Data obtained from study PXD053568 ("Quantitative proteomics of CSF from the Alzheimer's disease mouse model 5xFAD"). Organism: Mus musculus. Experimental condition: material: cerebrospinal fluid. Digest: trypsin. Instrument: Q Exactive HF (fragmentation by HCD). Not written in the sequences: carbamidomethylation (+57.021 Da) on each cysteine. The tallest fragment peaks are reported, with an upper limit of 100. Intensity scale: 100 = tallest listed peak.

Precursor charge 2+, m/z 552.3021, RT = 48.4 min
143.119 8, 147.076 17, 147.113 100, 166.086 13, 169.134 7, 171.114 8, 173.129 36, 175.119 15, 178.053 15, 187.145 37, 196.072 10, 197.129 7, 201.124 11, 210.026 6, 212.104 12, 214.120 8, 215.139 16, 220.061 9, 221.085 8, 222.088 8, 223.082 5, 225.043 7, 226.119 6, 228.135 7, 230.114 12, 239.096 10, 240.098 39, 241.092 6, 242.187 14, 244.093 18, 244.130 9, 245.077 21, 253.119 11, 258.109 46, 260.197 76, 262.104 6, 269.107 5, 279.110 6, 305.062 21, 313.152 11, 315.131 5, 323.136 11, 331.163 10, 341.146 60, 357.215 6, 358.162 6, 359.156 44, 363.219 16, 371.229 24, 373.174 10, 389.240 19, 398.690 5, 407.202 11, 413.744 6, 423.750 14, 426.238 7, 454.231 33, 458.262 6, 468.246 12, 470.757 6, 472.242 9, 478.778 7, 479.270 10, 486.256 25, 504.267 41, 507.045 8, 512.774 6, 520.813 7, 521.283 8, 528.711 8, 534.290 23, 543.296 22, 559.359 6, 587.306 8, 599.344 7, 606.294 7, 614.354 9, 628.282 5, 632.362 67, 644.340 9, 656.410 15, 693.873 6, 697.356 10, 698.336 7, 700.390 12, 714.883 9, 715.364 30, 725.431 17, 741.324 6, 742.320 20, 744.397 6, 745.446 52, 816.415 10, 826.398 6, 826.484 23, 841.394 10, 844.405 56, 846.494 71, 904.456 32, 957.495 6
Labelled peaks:
y1 147.11
int(TL-CO) 187.15
int(TL-H2O) 197.13
int(TL) 215.14
a2 230.11
b2-H2O 240.10
y2-H2O 242.19
int(KD) 244.13
int(DE) 245.08
b2 258.11
y2 260.20
a3 331.16
b3-H2O 341.15
int(LKD) 357.22
int(DEL) 358.16
b3 359.16
y3-H2O 371.23
int(KDE) 373.17
y3 389.24
y7++ 423.75
b4-H2O 454.23
int(TLKD) 458.26
b4 472.24
y8-H2O++ 478.78
y8-NH3++ 479.27
y4-H2O 486.26
y4 504.27
p-H2O++ 543.30
y5-H2O 614.35
y5 632.36
b6-H2O 697.36
b6-NH3 698.34
b6 715.36
y6 745.45
a7 816.42
b7-H2O 826.40
b7 844.41
y7 846.49
b8 957.50
Putative peptide: (+27.99)-TQTLKDELK
Confidence in the match: 90%
Modifications: formylation on the N-terminus
Molecular formula: C47H82N12O18
Calculated mass: 1102.5870 Da
Precursor mass error: +2.4 ppm
Explained intensity: 62%
Backbone bonds with an ion: 7 of 8
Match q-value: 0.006
Protein match: Prostaglandin-H2 D-isomerase (Ptgds, O09114)
Protein positions: 152-160
Measured neutral mass: 1102.590 Da
Order not fixed by the main ion series: T1-Q2